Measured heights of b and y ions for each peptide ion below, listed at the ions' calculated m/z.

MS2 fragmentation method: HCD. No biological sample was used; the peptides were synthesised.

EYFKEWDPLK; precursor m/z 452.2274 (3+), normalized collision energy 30
147.11: 29 (y1);
179.13: 12 (y3++);
236.64: 2 (y4++);
260.20: 17 (y2);
293.11: 1 (b2);
329.68: 1 (y5++);
357.25: 100 (y3);
442.20: 1 (b6++);
458.25: 20 (y7++);
472.28: 18 (y4);
531.78: 19 (y8++);
613.32: 2 (y9++);
658.36: 12 (y5);
787.40: 26 (y6);
915.49: 4 (y7)

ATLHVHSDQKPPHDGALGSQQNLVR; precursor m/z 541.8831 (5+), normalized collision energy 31
173.09: 11 (b2);
175.12: 35 (y1);
194.14: 1 (y3++);
274.19: 44 (y2);
315.19: 3 (y5++);
330.18: 4 (b6++);
373.70: 3 (b7++);
379.22: 1 (y6++);
387.27: 44 (y3);
423.24: 9 (b4);
431.21: 9 (b8++);
495.24: 9 (b9++);
497.93: 3 (y14+++);
501.31: 100 (y4);
521.93: 3 (b14+++);
540.93: 14 (b15+++);
559.29: 16 (b10++);
564.61: 69 (b16+++);
602.31: 28 (b17+++);
621.32: 58 (b18+++);
629.37: 63 (y5);
650.33: 29 (b19+++);
656.34: 15 (b12++);
659.36: 6 (b6);
693.01: 6 (b20+++);
724.87: 4 (b13++);
735.70: 2 (b21+++);
757.43: 3 (y6);
782.39: 3 (b14++);
810.90: 3 (b15++);
846.42: 15 (b16++);
861.42: 11 (b8);
902.96: 5 (b17++);
931.47: 10 (b18++);
974.98: 5 (b19++);
989.48: 5 (b9);
1117.57: 3 (b10)

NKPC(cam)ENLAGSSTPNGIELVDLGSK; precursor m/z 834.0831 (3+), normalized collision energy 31
147.11: 12 (y1);
234.14: 8 (y2);
243.15: 27 (b2);
291.17: 29 (y3);
372.16: 8 (b6++);
404.25: 45 (y4);
428.70: 19 (b7++);
464.22: 12 (b8++);
492.73: 9 (b9++);
500.23: 3 (b4);
519.28: 51 (y5);
536.25: 8 (b10++);
618.35: 37 (y6);
621.34: 83 (y12++);
629.27: 8 (b5);
630.29: 3 (b12++);
671.86: 10 (y13++);
715.38: 3 (y14++);
731.43: 36 (y7);
743.31: 15 (b6);
764.35: 6 (b15++);
856.40: 26 (b7);
860.47: 80 (y8);
927.44: 27 (b8);
973.56: 15 (y9);
984.46: 17 (b9);
1030.58: 37 (y10);
1071.49: 14 (b10);
1129.55: 4 (y22++);
1144.62: 22 (y11);
1158.52: 8 (b11);
1241.67: 100 (y12);
1259.57: 24 (b12);
1342.72: 8 (y13);
1429.75: 5 (y14);
1573.81: 5 (y16)

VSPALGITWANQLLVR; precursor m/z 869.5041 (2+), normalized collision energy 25
175.12: 10 (y1);
187.11: 2 (b2);
274.19: 8 (y2);
284.16: 2 (b3);
355.20: 15 (b4);
387.27: 8 (y3);
468.28: 22 (b5);
500.36: 5 (y4);
525.30: 13 (b6);
550.81: 1 (y9++);
628.41: 4 (y5);
638.39: 24 (b7);
692.41: 5 (y12++);
739.43: 7 (b8);
742.46: 15 (y6);
776.45: 100 (y14++);
813.49: 24 (y7);
819.97: 8 (y15++);
925.51: 3 (b9);
996.55: 3 (b10);
999.57: 29 (y8);
1100.62: 61 (y9);
1110.59: 1 (b11);
1213.71: 12 (y10);
1238.65: 2 (b12);
1270.73: 47 (y11);
1351.74: 1 (b13);
1383.81: 10 (y12);
1454.85: 3 (y13);
1464.82: 2 (b14);
1551.90: 2 (y14);
1563.89: 1 (b15)

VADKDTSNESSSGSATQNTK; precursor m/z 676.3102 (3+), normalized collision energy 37
147.11: 21 (y1);
171.11: 56 (b2);
362.20: 66 (y3);
414.23: 27 (b4);
490.26: 29 (y4);
591.31: 77 (y5);
662.35: 61 (y6);
749.38: 68 (y7);
806.40: 100 (y8);
831.38: 28 (b8);
893.43: 56 (y9);
960.43: 31 (b9);
980.46: 47 (y10);
1067.50: 40 (y11)

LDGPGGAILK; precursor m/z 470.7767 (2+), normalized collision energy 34
147.11: 32 (y1);
229.12: 56 (b2);
260.20: 20 (y2);
286.14: 13 (b3);
328.21: 62 (y7++);
356.72: 16 (y8++);
373.28: 13 (y3);
444.32: 7 (y4);
501.34: 12 (y5);
558.36: 55 (y6);
568.27: 12 (b7);
655.41: 29 (y7);
681.36: 3 (b8);
712.44: 100 (y8);
827.46: 63 (y9)

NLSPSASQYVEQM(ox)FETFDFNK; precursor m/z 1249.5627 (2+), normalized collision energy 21
228.13: 10 (b2);
261.16: 6 (y2);
315.17: 4 (b3);
408.22: 9 (y3);
523.25: 14 (y4);
570.29: 7 (b6);
657.32: 3 (b7);
670.32: 5 (y5);
771.37: 13 (y6);
785.38: 7 (b8);
900.41: 8 (y7);
948.44: 10 (b9);
1047.51: 14 (b10);
1092.48: 100 (y18++);
1136.00: 49 (y19++);
1176.55: 5 (b11);
1194.51: 8 (y9);
1322.57: 7 (y10);
1451.61: 20 (y11);
1550.68: 11 (y12);
1713.75: 11 (y13);
1727.76: 5 (b15);
1928.84: 4 (y15)